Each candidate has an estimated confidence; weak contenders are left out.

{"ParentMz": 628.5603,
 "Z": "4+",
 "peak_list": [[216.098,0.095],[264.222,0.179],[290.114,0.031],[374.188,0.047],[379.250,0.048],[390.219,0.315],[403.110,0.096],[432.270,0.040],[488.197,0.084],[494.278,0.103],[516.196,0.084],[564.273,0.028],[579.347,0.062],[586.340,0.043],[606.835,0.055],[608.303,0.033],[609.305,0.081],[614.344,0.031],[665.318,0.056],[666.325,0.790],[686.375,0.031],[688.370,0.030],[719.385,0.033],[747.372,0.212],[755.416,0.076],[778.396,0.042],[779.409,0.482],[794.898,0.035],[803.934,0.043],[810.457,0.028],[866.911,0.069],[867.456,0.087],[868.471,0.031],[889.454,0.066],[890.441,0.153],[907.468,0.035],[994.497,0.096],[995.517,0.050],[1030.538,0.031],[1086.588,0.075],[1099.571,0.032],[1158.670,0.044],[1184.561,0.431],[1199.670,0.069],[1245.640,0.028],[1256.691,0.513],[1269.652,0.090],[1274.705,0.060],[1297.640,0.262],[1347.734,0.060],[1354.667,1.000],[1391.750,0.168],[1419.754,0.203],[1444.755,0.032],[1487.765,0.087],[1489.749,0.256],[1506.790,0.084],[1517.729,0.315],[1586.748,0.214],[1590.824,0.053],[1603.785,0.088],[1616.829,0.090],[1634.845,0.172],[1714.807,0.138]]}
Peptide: R[+6.0201]GTS[+79.9663]PR[+6.0201]PPEGGLGYSQLGDDDLK[+4.0251]
Probability: 0.80
Other contenders: R[+6.0201]GT[+79.9663]SPR[+6.0201]PPEGGLGYSQLGDDDLK[+4.0251] (prob. 0.15)
Fragment ions (first sequence):
216.10  internal SQ
264.22  y2
374.19  b6++
379.25  y3
390.22  b4-H3PO4
403.11  internal GDDD
488.20  b4
494.28  y4
564.27  b10++
609.31  y5
666.33  y6
747.37  b6
779.41  y7
866.91  b16++
889.45  y8-H2O
890.44  y8-NH3
907.47  y8
994.50  y9
1086.59  b11-H3PO4
1184.56  b11
1199.67  b12-H3PO4
1256.69  b13-H3PO4
1269.65  a12
1297.64  b12
1354.67  b13
1419.75  b14-H3PO4
1506.79  b15-H3PO4
1517.73  b14
1586.75  b15-H2O
1634.85  b16-H3PO4
1714.81  b16-H2O

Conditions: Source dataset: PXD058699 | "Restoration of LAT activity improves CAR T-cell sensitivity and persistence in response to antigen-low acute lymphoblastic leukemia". The sample analysed here came from Homo sapiens. Peptides were generated by digestion with trypsin. Instrument | Q Exactive HF-X. Where isotope peaks gave a fragment's charge, it was converted to its singly charged m/z.